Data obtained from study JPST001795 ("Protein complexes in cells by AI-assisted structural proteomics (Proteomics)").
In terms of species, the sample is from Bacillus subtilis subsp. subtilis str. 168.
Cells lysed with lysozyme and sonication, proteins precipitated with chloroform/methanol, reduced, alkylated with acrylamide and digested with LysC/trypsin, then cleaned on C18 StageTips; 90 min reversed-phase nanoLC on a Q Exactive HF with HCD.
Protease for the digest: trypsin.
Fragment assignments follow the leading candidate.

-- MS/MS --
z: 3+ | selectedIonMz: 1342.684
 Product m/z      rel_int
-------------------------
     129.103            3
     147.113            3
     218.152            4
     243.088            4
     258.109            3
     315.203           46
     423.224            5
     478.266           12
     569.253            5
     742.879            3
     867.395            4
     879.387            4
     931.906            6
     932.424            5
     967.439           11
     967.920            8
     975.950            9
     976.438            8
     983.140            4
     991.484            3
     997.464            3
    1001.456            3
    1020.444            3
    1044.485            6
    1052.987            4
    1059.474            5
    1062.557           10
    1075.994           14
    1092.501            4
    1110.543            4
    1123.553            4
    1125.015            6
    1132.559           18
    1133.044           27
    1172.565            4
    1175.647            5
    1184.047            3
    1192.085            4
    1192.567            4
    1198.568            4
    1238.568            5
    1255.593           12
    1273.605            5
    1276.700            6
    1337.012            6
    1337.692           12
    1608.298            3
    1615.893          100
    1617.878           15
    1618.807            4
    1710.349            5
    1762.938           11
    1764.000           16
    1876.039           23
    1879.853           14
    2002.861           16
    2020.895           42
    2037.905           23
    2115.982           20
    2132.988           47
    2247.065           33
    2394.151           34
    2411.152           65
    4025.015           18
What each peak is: 147.113 (y1 +K) | 218.152 (y2 +A) | 315.203 (y3 +P) | 478.266 (y4 +Y) | 1175.647 (y11) | 1276.700 (y12 +T) | 1615.893 (y15 +PEL) | 1762.938 (y16 +F) | 1876.039 (y17 +L) | 258.109 (b2 +QE) | 1059.474 (b9) | 1172.565 (b10 +L) | 1273.605 (b11 +T) | 1879.853 (b16) | 975.950 (b17²⁺ +A) | 2037.905 (b18 +S) | 1075.994 (b19²⁺ +I) | 1132.559 (b20²⁺ +L) | 2411.152 (b21 +F) | 129.103 (y1-H2O) | 569.253 (b5-H2O) | 879.387 (b8-NH3) | 1255.593 (b11-H2O) | 867.395 (b15-NH3²⁺) | 931.906 (b16-NH3²⁺) | 967.439 (b17-NH3²⁺) | 2020.895 (b18-NH3) | 2132.988 (b19-H2O) | 2247.065 (b20-NH3) | 1123.553 (b20-H2O²⁺) | 2394.151 (b21-NH3) | 1337.012 (parent-NH3³⁺)
Rank 1: QETIDHATYLTPNEHEASILFPELTISEALALYPAK
Probability correct: 0.90
Modifications: none
Formula: C183H281N43O59
Matched intensity: 71%
Bond coverage: 16 of 35
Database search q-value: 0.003
From protein: Ribokinase (rbsK, P36945)
Protein positions: 171-206
Measured neutral mass: 4025.030 Da